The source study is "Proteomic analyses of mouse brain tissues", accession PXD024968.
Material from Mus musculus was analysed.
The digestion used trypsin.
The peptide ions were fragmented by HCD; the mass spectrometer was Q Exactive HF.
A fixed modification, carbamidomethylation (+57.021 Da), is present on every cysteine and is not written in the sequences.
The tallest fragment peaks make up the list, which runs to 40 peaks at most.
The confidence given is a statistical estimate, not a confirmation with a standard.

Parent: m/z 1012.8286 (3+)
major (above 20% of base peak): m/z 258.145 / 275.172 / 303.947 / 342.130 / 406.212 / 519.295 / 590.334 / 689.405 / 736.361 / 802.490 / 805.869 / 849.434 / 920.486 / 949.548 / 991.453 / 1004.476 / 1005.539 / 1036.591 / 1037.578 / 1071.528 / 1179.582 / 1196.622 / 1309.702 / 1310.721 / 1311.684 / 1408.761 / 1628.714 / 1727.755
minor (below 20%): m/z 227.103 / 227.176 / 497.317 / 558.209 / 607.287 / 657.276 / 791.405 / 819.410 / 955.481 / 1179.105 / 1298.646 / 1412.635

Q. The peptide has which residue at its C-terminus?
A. Lysine, i.e. K.

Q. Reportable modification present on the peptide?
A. No, there is none to report.

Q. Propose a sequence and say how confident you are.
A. LKLLEEDDDPEDSEVICSFLVALMQK
Posterior probability: 0.99

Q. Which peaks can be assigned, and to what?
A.
- y10, 1196.622
- y11, 1309.702
- b9, 1071.528
- y9, 1036.591
- y5, 590.334
- y4, 519.295
- y6, 689.405
- y7, 802.490
- y8, 949.548
- b14, 1628.714
- y3, 406.212
- DPE internal, 342.130
- y2-17, 258.145
- y10-17, 1179.582
- b15, 1727.755
- y12, 1408.761
- b14-18^2+, 805.869
- y2, 275.172
- b12, 1412.635
- PE internal, 227.103
- LL internal, 227.176
- PEDSEV internal, 657.276